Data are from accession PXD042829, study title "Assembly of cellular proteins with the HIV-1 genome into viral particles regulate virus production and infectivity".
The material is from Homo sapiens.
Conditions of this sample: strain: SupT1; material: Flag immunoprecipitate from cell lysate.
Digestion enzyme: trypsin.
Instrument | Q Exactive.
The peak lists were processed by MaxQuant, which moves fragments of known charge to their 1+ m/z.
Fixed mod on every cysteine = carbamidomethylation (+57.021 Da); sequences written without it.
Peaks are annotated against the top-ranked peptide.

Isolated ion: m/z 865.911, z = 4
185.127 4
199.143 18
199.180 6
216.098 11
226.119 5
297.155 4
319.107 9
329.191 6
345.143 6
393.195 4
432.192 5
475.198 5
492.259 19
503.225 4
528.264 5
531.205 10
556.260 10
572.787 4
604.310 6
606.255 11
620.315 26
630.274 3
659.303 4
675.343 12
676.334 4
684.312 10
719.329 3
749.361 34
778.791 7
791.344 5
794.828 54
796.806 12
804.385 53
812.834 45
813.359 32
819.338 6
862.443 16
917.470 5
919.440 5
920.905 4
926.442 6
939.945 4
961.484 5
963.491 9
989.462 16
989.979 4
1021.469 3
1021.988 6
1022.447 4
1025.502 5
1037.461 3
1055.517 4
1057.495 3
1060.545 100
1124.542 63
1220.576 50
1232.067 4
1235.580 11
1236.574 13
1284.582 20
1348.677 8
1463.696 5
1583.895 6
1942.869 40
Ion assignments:
* 1060.545 = y9-CH4SO
* 1124.542 = y9
* 804.385 = b9
* 1220.576 = y10-CH4SO
* 1942.869 = y16
* 749.361 = y6-CH4SO
* 813.359 = y6
* 620.315 = y5-CH4SO
* 1284.582 = y10
* 492.259 = y4-CH4SO
* 199.143 = b2
* 862.443 = y7-CH4SO
* 1236.574 = b13 iso1
* 675.343 = b8
* 1235.580 = b13
* 684.312 = y5
* 556.260 = y4
* 963.491 = y8-CH4SO
* 319.107 = SCA internal
* 1348.677 = b14
* 926.442 = y7
* 329.191 = y3-CH4SO
* 604.310 = b7
* 345.143 = SQE internal
* 432.192 = ISCA internal
* 917.470 = b10
* 1463.696 = y12-CH4SO
* 475.198 = ADKC internal
* 791.344 = y13-NH3^2
* 393.195 = y3
* 1021.469 = y17^2
Best candidate: VVYGGGAAEISCALAVSQEADKCPTLEQYAM[Oxidation]R - 99%
PTMs: oxidation on M31 | Formula: C146H234N40O51S3 | Calculated mass: 3459.6109 Da | Matched intensity: 69% | Backbone bonds with an ion: 16 of 31 | Organism: Homo sapiens